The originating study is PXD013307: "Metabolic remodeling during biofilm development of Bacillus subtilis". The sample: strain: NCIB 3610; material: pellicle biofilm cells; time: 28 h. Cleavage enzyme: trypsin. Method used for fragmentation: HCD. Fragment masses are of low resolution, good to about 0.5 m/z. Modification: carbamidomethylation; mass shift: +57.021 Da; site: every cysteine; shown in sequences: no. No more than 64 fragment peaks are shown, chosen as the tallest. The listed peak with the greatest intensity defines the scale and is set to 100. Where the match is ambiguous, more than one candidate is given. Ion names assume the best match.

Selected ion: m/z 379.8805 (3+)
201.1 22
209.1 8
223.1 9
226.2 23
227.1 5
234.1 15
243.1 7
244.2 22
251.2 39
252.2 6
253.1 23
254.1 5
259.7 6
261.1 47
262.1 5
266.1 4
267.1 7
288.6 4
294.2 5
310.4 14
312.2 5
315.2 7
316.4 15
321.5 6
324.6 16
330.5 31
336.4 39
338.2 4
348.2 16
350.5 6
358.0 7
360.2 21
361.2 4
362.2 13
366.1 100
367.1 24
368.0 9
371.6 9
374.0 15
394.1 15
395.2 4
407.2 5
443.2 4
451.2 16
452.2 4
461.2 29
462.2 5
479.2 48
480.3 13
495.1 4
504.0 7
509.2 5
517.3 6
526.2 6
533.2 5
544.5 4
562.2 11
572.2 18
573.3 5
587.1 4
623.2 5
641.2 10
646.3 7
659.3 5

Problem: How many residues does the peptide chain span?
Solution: 10 residues in total.

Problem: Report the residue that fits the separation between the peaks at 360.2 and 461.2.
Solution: The residue mass of threonine (T) is 101.0, which matches the gap of 101.0.

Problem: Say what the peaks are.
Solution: 223.1 a_2; 244.2 y_2-NH3; 251.2 b_2; 261.1 y_2; 330.5 y_6 2+; 348.2 b_3-H2O; 360.2 y_3; 361.2 y_3 isotope; 366.1 b_3; 367.1 b_3 isotope; 374.0 parent-H2O 3+; 443.2 y_4-H2O; 451.2 a_4; 461.2 y_4; 462.2 y_4 isotope; 479.2 b_4; 480.3 b_4 isotope; 562.2 y_5

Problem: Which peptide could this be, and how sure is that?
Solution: LHDIPTTVNK (very strong, 99%)

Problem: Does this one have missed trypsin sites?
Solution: Zero missed sites.

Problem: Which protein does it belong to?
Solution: Orotidine 5'-phosphate decarboxylase (pyrF, P25971), residues 63 to 72.

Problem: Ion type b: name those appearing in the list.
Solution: b2, b3 and b4.

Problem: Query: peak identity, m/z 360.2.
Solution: The identity of the m/z 360.2 peak is y_3: the last 3 residues (VNK), charge 1+.